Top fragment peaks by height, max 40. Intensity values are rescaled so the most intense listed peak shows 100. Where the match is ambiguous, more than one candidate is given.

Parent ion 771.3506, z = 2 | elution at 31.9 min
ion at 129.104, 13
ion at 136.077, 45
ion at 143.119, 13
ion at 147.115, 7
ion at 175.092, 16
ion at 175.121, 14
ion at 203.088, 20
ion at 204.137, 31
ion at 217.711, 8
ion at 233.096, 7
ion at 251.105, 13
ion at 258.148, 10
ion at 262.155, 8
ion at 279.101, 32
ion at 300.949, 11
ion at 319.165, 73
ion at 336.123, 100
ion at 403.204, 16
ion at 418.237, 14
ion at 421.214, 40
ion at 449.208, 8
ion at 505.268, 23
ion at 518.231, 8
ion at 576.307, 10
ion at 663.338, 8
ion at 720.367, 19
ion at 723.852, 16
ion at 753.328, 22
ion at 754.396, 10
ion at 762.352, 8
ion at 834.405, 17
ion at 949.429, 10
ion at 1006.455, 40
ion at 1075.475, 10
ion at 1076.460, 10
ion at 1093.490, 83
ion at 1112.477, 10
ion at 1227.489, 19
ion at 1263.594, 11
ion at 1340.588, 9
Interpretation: AMIDSNDNQYQSR, probability 90%
Formula: C61H96N20O25S
Calculated mass: 1540.6576 Da
Order not fixed by the main ion series: A1-M2, I3-S5, N6-Q11
Ion assignments:
* 175.121 = y1
* 262.155 = y2
* 203.088 = b2
* 518.231 = b5
* 175.092 = a2
* 136.077 = Imm-Y

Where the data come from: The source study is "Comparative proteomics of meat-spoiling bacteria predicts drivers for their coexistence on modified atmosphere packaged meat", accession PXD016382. Experimental condition: material: bacterial cells; medium: meat simulation medium; time: exponential growth phase. Digestion protease: trypsin. Instrument used: Q Exactive HF-X. Fragmentation used: HCD.